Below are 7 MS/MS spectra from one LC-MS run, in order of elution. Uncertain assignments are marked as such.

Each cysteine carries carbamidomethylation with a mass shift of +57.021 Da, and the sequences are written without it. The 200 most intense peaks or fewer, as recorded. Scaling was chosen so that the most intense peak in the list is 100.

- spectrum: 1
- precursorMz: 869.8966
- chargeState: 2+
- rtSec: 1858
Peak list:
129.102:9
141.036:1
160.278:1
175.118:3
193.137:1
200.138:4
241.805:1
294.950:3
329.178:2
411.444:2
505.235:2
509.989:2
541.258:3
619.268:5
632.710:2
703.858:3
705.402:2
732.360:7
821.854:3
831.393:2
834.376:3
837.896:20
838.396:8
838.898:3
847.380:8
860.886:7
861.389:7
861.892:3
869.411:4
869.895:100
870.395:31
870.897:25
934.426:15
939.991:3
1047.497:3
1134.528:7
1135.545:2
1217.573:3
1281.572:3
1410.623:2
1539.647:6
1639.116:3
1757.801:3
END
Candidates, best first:
* AKEEM(+15.99)SLSDLNSQDR 99%
Source protein: Starch-binding domain-containing protein 1 (STBD1, O95210)
Neutral mass: 1737.779 Da
Marked peaks: 175.118 [y(1)+] | 200.138 [b(2)+] | 329.178 [b(3)+] | 505.235 [y(4)+] | 541.258 [b(5)-CH4SO+] | 619.268 [y(5)+] | 732.360 [y(6)+] | 834.376 [y(14)++] | 837.896 [precursor-CH4SO++] | 838.396 [precursor-CH4SO++ isotope] | 838.898 [precursor-CH4SO++ 2nd isotope] | 847.380 [y(7)+] | 860.886 [precursor-H2O++] | 861.389 [precursor-H2O++ isotope] | 861.892 [precursor-H2O++ 2nd isotope] | 869.895 [precursor++] | 870.395 [precursor++ isotope] | 870.897 [precursor++ 2nd isotope] | 934.426 [y(8)+] | 1047.497 [y(9)+] | 1134.528 [y(10)+] | 1217.573 [y(11)-CH4SO+] | 1281.572 [y(11)+] | 1410.623 [y(12)+] | 1539.647 [y(13)+]

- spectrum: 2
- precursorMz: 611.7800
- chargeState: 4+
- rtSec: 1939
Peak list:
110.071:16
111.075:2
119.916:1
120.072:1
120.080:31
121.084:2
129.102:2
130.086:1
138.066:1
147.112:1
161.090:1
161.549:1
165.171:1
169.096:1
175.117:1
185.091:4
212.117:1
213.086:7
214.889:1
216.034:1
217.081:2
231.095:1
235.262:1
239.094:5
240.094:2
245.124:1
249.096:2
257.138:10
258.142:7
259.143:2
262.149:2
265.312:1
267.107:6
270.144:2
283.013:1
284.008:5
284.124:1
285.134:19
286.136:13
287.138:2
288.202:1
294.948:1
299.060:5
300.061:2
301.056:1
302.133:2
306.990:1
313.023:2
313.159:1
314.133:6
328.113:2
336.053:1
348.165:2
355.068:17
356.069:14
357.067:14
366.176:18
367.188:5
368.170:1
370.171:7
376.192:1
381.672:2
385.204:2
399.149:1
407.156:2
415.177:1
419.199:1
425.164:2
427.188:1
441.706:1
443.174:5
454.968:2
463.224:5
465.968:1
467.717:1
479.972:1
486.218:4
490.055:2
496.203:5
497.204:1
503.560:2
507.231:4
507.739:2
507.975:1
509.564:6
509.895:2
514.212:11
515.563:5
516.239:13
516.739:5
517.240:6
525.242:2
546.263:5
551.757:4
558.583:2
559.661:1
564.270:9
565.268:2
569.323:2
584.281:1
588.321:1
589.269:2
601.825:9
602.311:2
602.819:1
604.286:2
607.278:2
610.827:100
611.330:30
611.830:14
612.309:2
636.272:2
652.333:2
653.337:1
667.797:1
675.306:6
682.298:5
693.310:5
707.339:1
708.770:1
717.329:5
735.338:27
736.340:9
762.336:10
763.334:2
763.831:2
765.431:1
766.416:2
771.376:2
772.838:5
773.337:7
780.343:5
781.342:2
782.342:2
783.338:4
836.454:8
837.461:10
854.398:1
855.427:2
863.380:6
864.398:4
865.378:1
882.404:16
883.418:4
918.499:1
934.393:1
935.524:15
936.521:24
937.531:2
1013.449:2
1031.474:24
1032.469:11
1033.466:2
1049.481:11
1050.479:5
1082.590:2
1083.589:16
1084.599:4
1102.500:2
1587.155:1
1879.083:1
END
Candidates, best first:
* EHVPSGQFPDTEAPATSETSNSR 99%
Source protein: Starch-binding domain-containing protein 1 (STBD1, O95210)
Neutral mass: 2443.091 Da
Marked peaks: 110.071 [immonium H] | 111.075 [immonium H isotope] | 120.080 [immonium F] | 121.084 [immonium F isotope] | 169.096 [internal AP] | 175.117 [y(1)+] | 185.091 [internal PS] | 213.086 [internal PD] | 217.081 [internal DT] | 231.095 [internal TE] | 245.124 [y(2)-NH3+] | 249.096 [b(2)-H2O+] | 262.149 [y(2)+] | 267.107 [b(2)+] | 270.144 [internal PAT] | 284.124 [internal TEA-H2O] | 302.133 [internal TEA] | 314.133 [internal PDT] | 348.165 [b(3)-H2O+] | 366.176 [b(3)+] | 368.170 [b(7)++] | 370.171 [internal PSGQ] | 376.192 [y(3)+] | 381.672 [y(7)-H2O++] | 441.706 [b(8)++] | 443.174 [internal PDTE] | 463.224 [b(4)+] | 467.717 [y(9)-H2O++] | 486.218 [internal PATSE] | 514.212 [internal PDTEA] | 516.239 [y(10)-H2O++] | 516.739 [y(10)-H2O++ isotope] | 517.240 [internal PSGQF] | 525.242 [y(10)++] | 546.263 [y(5)-H2O+] | 551.757 [y(11)-H2O++] | 564.270 [y(5)+] | 565.268 [y(5)+ isotope] | 589.269 [b(6)-H2O+] | 607.278 [b(6)+] | 675.306 [y(6)-H2O+] | 693.310 [y(6)+] | 707.339 [a(7)+] | 717.329 [b(7)-H2O+] | 735.338 [b(7)+] | 736.340 [b(7)+ isotope] | 762.336 [y(7)-H2O+] | 763.334 [y(7)-H2O+ isotope] | 772.838 [y(15)-H2O++] | 773.337 [b(15)-H2O++] | 780.343 [y(7)+] | 781.342 [y(7)+ isotope] | 782.342 [y(7)+ 2nd isotope] | 863.380 [y(8)-H2O+] | 864.398 [b(8)-H2O+] | 865.378 [b(8)-NH3+] | 882.404 [b(8)+] | 1031.474 [y(10)-H2O+] | 1032.469 [y(10)-H2O+ isotope] | 1033.466 [y(10)-H2O+ 2nd isotope] | 1049.481 [y(10)+] | 1050.479 [y(10)+ isotope] | 1102.500 [y(11)-H2O+]

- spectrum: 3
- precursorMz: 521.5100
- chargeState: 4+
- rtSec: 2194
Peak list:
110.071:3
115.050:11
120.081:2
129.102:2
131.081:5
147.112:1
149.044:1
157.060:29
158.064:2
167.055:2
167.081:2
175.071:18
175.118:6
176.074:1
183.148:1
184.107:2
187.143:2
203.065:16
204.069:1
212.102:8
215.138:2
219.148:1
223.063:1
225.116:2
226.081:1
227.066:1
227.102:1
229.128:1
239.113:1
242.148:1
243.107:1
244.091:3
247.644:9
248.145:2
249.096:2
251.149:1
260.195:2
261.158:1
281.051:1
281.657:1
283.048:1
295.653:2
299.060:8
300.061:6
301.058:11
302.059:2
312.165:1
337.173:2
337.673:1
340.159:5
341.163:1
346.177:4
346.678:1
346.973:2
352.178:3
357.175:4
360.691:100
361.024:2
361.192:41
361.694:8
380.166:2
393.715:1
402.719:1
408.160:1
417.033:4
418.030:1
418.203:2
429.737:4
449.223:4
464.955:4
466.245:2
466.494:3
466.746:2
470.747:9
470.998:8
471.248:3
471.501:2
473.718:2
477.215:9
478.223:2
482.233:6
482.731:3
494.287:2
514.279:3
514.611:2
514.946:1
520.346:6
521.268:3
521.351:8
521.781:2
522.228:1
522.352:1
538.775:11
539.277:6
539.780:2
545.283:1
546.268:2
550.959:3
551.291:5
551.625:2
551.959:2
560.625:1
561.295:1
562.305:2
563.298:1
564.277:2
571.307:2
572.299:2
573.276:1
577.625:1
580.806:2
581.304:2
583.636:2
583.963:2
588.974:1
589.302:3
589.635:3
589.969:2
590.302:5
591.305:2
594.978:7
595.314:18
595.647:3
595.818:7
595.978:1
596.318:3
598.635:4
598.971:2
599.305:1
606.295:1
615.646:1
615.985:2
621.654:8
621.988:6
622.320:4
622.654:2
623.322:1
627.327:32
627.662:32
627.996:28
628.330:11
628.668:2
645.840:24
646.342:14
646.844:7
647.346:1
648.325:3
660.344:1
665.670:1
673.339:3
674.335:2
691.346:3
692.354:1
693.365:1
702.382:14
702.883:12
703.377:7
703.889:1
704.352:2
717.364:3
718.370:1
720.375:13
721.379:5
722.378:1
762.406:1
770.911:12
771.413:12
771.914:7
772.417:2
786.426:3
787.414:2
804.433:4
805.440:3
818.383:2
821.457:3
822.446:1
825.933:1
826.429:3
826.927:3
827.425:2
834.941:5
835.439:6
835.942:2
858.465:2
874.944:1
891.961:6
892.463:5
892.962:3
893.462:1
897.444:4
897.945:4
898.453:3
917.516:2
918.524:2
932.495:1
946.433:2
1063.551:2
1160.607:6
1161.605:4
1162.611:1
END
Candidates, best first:
* SDPNQHLTIIQDPEYRR with an M+1 precursor 65%
* SDPN(+0.98)QHLTIIQDPEYRR 20%
* SDPNQ(+0.98)HLTIIQDPEYRR 5%
Source protein: Glycogen debranching enzyme (AGL, P35573)
Neutral mass: 2082.011 Da (M+1 peak)
Marked peaks for the first candidate: 110.071 [immonium H] | 175.071 [a(2)+] | 175.118 [y(1)+] | 176.074 [a(2)+ isotope] | 184.107 [internal PN-CO] | 187.143 [internal LT-CO] | 203.065 [b(2)+] | 204.069 [b(2)+ isotope] | 212.102 [internal PN] | 215.138 [internal LT] | 227.102 [internal PE] | 242.148 [internal IQ] | 243.107 [internal NQ] | 244.091 [internal QD] | 247.644 [y(3)++] | 248.145 [y(3)++ isotope] | 251.149 [internal HL] | 312.165 [y(4)++] | 340.159 [internal PNQ] | 341.163 [internal PNQ isotope] | 352.178 [y(5)-NH3++] | 357.175 [internal IQD] | 360.691 [y(5)++] | 361.192 [y(5)++ isotope] | 361.694 [y(5)++ 2nd isotope] | 380.166 [internal NQH] | 418.203 [y(6)++] | 470.747 [y(15)++++] | 470.998 [y(15)++++ isotope] | 471.248 [y(15)++++ 2nd isotope] | 471.501 [y(15)++++ 3rd isotope] | 473.718 [y(7)-NH3++] | 477.215 [internal PNQH] | 478.223 [internal PNQH isotope] | 482.233 [y(7)++] | 482.731 [y(7)++ isotope] | 514.279 [y(12)+++] | 514.611 [y(12)+++ isotope] | 514.946 [y(12)+++ 2nd isotope] | 538.775 [y(8)++] | 539.277 [y(8)++ isotope] | 539.780 [y(8)++ 2nd isotope] | 546.268 [internal PEYR] | 551.291 [b(10)-H2O++] | 590.302 [internal PNQHL] | 591.305 [internal PNQHL isotope] | 594.978 [y(14)+++] | 595.314 [y(9)++] | 595.818 [y(9)++ isotope] | 596.318 [y(9)++ 2nd isotope] | 606.295 [y(4)-NH3+] | 627.327 [y(15)+++] | 627.662 [y(15)+++ isotope] | 627.996 [y(15)+++ 2nd isotope] | 628.330 [y(15)+++ 3rd isotope] | 645.840 [y(10)++] | 646.342 [y(10)++ isotope] | 646.844 [y(10)++ 2nd isotope] | 647.346 [y(10)++ 3rd isotope] | 665.670 [y(16)+++] | 691.346 [internal PNQHLT] | 692.354 [internal PNQHLT isotope] | 702.382 [y(11)++] | 702.883 [y(11)++ isotope] | 720.375 [y(5)+] | 721.379 [y(5)+ isotope] | 722.378 [y(5)+ 2nd isotope] | 770.911 [y(12)++] | 771.413 [y(12)++ isotope] | 771.914 [y(12)++ 2nd isotope] | 772.417 [y(12)++ 3rd isotope] | 818.383 [y(6)-NH3+] | 825.933 [y(13)-H2O++] | 826.429 [y(13)-NH3++] | 826.927 [y(13)-NH3++ isotope] | 827.425 [y(13)-NH3++ 2nd isotope] | 834.941 [y(13)++] | 835.439 [y(13)++ isotope] | 835.942 [y(13)++ 2nd isotope] | 891.961 [y(14)++] | 892.463 [y(14)++ isotope] | 892.962 [y(14)++ 2nd isotope] | 893.462 [y(14)++ 3rd isotope] | 946.433 [y(7)-NH3+]

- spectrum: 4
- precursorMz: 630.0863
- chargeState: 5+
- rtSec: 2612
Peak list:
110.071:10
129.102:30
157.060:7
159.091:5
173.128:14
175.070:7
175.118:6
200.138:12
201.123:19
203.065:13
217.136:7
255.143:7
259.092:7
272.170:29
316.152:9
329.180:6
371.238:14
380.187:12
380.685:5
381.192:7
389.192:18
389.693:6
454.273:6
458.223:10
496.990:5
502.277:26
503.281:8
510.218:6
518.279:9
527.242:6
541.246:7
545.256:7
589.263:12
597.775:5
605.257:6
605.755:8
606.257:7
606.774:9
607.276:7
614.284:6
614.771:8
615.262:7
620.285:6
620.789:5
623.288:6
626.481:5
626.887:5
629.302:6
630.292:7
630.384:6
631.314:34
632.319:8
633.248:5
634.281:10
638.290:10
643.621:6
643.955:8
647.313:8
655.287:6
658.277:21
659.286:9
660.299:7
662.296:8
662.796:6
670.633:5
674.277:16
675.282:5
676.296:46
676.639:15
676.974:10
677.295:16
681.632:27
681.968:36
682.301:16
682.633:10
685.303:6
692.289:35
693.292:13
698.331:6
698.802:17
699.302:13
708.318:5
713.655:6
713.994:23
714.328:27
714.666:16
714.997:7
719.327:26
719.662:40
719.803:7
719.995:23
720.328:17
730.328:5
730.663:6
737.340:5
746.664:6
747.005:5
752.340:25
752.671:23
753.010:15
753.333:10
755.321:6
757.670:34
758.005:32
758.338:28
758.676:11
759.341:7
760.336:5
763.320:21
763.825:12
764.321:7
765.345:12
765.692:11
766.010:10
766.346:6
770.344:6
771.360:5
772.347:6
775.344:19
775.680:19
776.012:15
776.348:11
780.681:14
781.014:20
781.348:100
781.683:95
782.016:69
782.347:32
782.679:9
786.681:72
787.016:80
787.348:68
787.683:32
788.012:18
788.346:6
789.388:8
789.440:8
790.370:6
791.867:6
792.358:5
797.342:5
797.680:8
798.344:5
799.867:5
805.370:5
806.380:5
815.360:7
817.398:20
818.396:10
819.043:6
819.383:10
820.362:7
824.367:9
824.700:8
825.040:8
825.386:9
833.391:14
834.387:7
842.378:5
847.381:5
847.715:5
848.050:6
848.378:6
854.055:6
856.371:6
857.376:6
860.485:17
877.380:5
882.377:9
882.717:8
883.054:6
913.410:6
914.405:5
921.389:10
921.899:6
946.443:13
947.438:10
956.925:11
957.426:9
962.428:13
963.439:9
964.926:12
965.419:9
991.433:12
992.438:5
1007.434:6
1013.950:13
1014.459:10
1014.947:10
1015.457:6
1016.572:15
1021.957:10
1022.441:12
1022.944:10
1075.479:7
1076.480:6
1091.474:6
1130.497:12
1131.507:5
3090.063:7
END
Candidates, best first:
* AKEEMSLSDLNSQDRVDHEEWEM(+15.99)VPR 75%
* AKEEM(+15.99)SLSDLNSQDRVDHEEWEMVPR 25%
The fragments leave the site open.
Source protein: Starch-binding domain-containing protein 1 (STBD1, O95210)
Neutral mass: 3145.395 Da
Marked peaks for the first candidate: 110.071 [immonium H] | 159.091 [immonium W] | 175.118 [y(1)+] | 200.138 [b(2)+] | 255.143 [y(2)-NH3+] | 272.170 [y(2)+] | 329.180 [b(3)+] | 371.238 [y(3)+] | 454.273 [y(4)-CH4SO+] | 458.223 [b(4)+] | 518.279 [y(4)+] | 589.263 [b(5)+] | 614.771 [y(9)++] | 626.481 [precursor-H2O^5] | 643.621 [y(15)+++] | 643.955 [y(15)+++ isotope] | 647.313 [y(5)+] | 658.277 [b(6)-H2O+] | 659.286 [b(6)-H2O+ isotope] | 676.296 [b(6)+] | 677.295 [b(6)+ isotope] | 681.632 [y(16)+++] | 681.968 [y(16)+++ isotope] | 682.301 [y(16)+++ 2nd isotope] | 682.633 [y(16)+++ 3rd isotope] | 708.318 [b(13)-H2O++] | 719.327 [y(17)+++] | 719.662 [y(17)+++ isotope] | 719.995 [y(17)+++ 2nd isotope] | 720.328 [y(17)+++ 3rd isotope] | 757.670 [y(18)+++] | 758.005 [y(18)+++ isotope] | 758.338 [y(18)+++ 2nd isotope] | 758.676 [y(18)+++ 3rd isotope] | 771.360 [b(7)-H2O+] | 772.347 [b(7)-NH3+] | 786.681 [y(19)+++] | 787.016 [y(19)+++ isotope] | 787.348 [y(19)+++ 2nd isotope] | 787.683 [y(19)+++ 3rd isotope] | 799.867 [y(12)++] | 824.367 [y(20)+++] | 824.700 [y(20)+++ isotope] | 825.040 [y(20)+++ 2nd isotope] | 825.386 [y(13)-CH4SO++] | 833.391 [y(6)+] | 857.376 [y(13)++] | 962.428 [y(7)+] | 963.439 [a(9)+] | 964.926 [y(15)++] | 965.419 [y(15)++ isotope] | 991.433 [b(9)+] | 992.438 [b(9)+ isotope] | 1021.957 [y(16)++] | 1091.474 [y(8)+]

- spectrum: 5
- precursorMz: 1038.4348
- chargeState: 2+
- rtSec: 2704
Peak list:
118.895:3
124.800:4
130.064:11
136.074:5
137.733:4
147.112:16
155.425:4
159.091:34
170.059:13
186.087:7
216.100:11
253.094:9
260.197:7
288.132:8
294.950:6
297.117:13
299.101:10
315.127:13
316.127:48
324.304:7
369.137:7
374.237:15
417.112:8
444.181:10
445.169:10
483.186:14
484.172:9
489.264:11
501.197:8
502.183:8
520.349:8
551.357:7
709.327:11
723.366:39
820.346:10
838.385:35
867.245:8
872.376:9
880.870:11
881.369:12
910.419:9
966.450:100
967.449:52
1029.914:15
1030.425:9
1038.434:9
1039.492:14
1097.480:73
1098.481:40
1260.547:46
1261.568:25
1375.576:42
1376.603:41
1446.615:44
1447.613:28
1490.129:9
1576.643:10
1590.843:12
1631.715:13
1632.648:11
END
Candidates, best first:
* WEQ(+0.98)GQADYMGADSFDNIK 70%
* WEQGQ(+0.98)ADYMGADSFDNIK 15%
* WEQGQADYMGADSFDNIK with an M+1 precursor 10%
Source protein: Glycogenin-1 (GYG1, P46976)
Neutral mass: 2074.855 Da
Marked peaks for the first candidate: 136.074 [immonium Y] | 147.112 [y(1)+] | 159.091 [immonium W] | 186.087 [internal GQ] | 260.197 [y(2)+] | 288.132 [a(2)+] | 315.127 [internal Q(+0.98)GQ] | 316.127 [b(2)+] | 374.237 [y(3)+] | 445.169 [b(3)+] | 484.172 [b(4)-H2O+] | 489.264 [y(4)+] | 502.183 [b(4)+] | 723.366 [y(6)+] | 838.385 [y(7)+] | 880.870 [y(16)++] | 881.369 [y(16)++ isotope] | 966.450 [y(9)+] | 967.449 [y(9)+ isotope] | 1029.914 [precursor-NH3++] | 1038.434 [precursor++] | 1097.480 [y(10)+] | 1098.481 [y(10)+ isotope] | 1260.547 [y(11)+] | 1375.576 [y(12)+] | 1446.615 [y(13)+] | 1447.613 [y(13)+ isotope]

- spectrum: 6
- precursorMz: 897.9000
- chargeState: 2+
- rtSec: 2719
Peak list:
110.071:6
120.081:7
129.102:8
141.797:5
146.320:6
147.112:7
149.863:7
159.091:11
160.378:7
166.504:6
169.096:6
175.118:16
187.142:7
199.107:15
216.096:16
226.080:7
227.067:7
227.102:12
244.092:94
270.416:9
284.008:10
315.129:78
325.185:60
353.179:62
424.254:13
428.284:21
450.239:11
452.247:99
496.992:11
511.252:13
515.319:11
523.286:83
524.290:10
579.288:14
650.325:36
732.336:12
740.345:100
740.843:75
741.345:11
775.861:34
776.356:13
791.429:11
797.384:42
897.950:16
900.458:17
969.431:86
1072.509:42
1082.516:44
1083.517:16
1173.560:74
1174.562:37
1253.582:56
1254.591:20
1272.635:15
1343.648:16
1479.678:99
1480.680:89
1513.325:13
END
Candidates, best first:
* NEAPEGNLGDFAEFQR with an M+1 precursor 90%
Source protein: General transcription factor 3C polypeptide 4 (GTF3C4, Q9UKN8)
Neutral mass: 1793.785 Da (M+1 peak)
Marked peaks: 120.081 [immonium F] | 169.096 [internal AP] | 175.118 [y(1)+] | 199.107 [internal PE-CO] | 216.096 [a(2)+] | 226.080 [b(2)-H2O+] | 227.067 [b(2)-NH3+] | 227.102 [internal PE] | 244.092 [b(2)+] | 315.129 [b(3)+] | 450.239 [y(3)+] | 579.288 [y(4)+] | 650.325 [y(5)+] | 740.345 [y(13)++] | 740.843 [y(13)++ isotope] | 741.345 [y(13)++ 2nd isotope] | 775.861 [y(14)++] | 776.356 [y(14)++ isotope] | 797.384 [y(6)+] | 969.431 [y(8)+] | 1082.516 [y(9)+] | 1083.517 [y(9)+ isotope] | 1253.582 [y(11)+] | 1254.591 [y(11)+ isotope] | 1479.678 [y(13)+] | 1480.680 [y(13)+ isotope]

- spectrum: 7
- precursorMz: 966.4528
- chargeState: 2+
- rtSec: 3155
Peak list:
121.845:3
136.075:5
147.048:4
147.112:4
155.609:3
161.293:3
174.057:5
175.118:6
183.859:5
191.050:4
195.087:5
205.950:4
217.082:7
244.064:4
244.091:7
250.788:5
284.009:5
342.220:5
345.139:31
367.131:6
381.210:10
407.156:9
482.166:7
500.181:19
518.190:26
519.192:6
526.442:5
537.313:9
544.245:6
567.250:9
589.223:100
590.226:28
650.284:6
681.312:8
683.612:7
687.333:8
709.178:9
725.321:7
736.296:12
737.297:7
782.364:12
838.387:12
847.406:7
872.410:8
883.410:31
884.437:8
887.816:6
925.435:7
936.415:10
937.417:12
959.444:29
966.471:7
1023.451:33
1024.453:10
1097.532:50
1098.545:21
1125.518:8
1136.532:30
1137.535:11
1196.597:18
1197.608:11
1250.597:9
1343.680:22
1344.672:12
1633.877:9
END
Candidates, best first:
* (+42.01)-MTDQAFVTLTTNDAYAK 99%
Source protein: Glycogenin-1 (GYG1, P46976)
Neutral mass: 1930.891 Da
Marked peaks: 136.075 [immonium Y] | 147.112 [y(1)+] | 174.057 [b(1)+] | 217.082 [internal TD] | 244.091 [internal DQ] | 345.139 [internal TDQ] | 381.210 [y(3)+] | 500.181 [b(4)-H2O+] | 518.190 [b(4)+] | 519.192 [b(4)+ isotope] | 589.223 [b(5)+] | 590.226 [b(5)+ isotope] | 681.312 [y(6)+] | 736.296 [b(6)+] | 737.297 [b(6)+ isotope] | 782.364 [y(7)+] | 883.410 [y(8)+] | 936.415 [b(8)+] | 937.417 [b(8)+ isotope] | 1097.532 [y(10)+] | 1098.545 [y(10)+ isotope] | 1196.597 [y(11)+] | 1197.608 [y(11)+ isotope] | 1343.680 [y(12)+] | 1344.672 [y(12)+ isotope]

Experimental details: Species sampled: Homo sapiens. Proteolytic enzyme: trypsin. Frag. method: HCD.